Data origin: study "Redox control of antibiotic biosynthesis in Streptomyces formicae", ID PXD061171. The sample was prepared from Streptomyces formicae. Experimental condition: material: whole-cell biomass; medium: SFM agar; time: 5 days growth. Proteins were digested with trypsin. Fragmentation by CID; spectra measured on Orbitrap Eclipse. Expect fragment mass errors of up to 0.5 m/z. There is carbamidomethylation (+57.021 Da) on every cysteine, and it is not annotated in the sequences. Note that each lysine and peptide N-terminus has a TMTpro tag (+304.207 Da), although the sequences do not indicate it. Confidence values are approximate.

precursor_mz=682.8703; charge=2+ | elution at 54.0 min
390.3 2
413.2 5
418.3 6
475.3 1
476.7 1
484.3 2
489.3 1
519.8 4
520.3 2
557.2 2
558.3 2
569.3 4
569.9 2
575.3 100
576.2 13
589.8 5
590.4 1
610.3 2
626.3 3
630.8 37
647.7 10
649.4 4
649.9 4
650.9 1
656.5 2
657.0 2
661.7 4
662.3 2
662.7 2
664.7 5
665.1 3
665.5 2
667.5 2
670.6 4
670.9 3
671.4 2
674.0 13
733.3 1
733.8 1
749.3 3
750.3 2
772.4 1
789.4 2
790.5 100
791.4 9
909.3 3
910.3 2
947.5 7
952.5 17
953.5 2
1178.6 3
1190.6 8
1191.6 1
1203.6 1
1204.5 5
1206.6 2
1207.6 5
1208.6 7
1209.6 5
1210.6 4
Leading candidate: LGTVDPTSDR
Certainty: very strong
Error: -0.6 ppm; Cleavages seen: 4 of 9; Protein match: Transcriptional regulator KorSA, GntR family (KY5_4216, A0A291QCN2); Location: 8-17; Organism: Streptomyces formicae; Observed mass: 1363.726 Da; Order taken from the database: G2-T3, V4-D5, P6-D9
Explained peaks: 575.3 (y5), 789.4 (y7), 947.5 (y9), 418.3 (b1), 790.5 (b5), 1190.6 (b9), 557.2 (y5-H2O), 390.3 (a1), 674.0 (precursor-H2O^2), 576.2 (y5 13C), 791.4 (b5 13C), 1191.6 (b9 13C)